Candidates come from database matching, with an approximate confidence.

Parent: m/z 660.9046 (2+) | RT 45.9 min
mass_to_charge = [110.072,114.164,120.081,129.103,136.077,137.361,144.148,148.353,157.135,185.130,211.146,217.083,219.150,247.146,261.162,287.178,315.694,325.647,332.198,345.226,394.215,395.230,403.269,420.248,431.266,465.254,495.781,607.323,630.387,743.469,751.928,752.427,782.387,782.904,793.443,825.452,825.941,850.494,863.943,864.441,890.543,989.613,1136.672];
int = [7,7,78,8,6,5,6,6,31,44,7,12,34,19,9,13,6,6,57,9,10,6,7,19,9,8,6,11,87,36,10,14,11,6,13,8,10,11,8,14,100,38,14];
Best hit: ALFVFLPITTAK (secure, 99%)
Modifications: none
Elemental formula: C66H105N13O15
Error: +7.1 ppm
What each peak is: y(4) at 420.248, y(6) +PI at 630.387, y(6)++ at 315.694, y(7) +L at 743.469, y(8) +F at 890.543, y(9) +V at 989.613, y(10) +F at 1136.672, b(2) +AL at 185.130, b(3) +F at 332.198, b(4) +V at 431.266, y(1)-H2O at 129.103, a(2) at 157.135, a(4) at 403.269, internal LP at 211.146, internal FV-CO at 219.150, internal FV at 247.146, internal LF at 261.162, internal FVF at 394.215, Imm-F at 120.081

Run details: Recorded for this sample: material: cells; genotype: wild type; treatment: electron donor: methanol; dose: 20 mM; medium: sulfate basal medium with cobalt and vitamin B12; time: mid-exponential phase. The digesting enzyme was trypsin. Mass spectrometer: Orbitrap Exploris 480. Fragmentation method: HCD.